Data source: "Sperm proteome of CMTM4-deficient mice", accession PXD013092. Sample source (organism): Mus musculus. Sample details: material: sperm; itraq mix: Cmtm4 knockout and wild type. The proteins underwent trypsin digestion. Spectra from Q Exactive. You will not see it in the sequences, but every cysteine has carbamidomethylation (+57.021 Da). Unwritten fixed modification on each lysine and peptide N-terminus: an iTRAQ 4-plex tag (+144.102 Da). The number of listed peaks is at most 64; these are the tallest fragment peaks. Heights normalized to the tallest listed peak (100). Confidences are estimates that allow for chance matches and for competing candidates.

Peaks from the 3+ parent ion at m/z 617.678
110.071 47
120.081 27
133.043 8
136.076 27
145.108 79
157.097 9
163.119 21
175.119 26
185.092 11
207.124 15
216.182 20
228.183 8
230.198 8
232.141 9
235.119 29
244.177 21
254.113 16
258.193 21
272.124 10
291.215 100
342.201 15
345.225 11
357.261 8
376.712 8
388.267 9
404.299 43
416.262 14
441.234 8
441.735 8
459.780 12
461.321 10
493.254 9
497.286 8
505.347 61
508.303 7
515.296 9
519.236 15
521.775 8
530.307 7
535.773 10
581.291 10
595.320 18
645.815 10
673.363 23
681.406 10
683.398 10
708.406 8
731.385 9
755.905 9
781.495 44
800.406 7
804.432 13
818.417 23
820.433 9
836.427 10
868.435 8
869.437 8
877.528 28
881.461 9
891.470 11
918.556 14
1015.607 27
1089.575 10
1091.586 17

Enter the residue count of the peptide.
The peptide has 14 residues.

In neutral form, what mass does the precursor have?
Computed: 1850.012 Da. Method: (m/z − 1.00728) × 3.

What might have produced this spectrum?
{"VPSSFSSPHYITLK": "almost certain, 99%"}

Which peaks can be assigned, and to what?
291.22 y1 | 404.30 y2 | 505.35 y3 | 781.50 y5 | 918.56 y6 | 459.78 y6^2 | 1015.61 y7 | 508.30 y7^2 | 755.91 y12^2 | 804.43 y13^2 | 244.18 b1 | 515.30 b4 | 836.43 b7 | 535.77 b9^2 | 497.29 b4-H2O | 731.39 b6-H2O | 818.42 b7-H2O | 216.18 a1 | 157.10 int PS-CO | 185.09 int PS | 207.12 int PH-CO | 235.12 int PH | 254.11 int PSS-H2O | 272.12 int PSS | 110.07 imm H | 120.08 imm F | 136.08 imm Y | 145.11 whole tag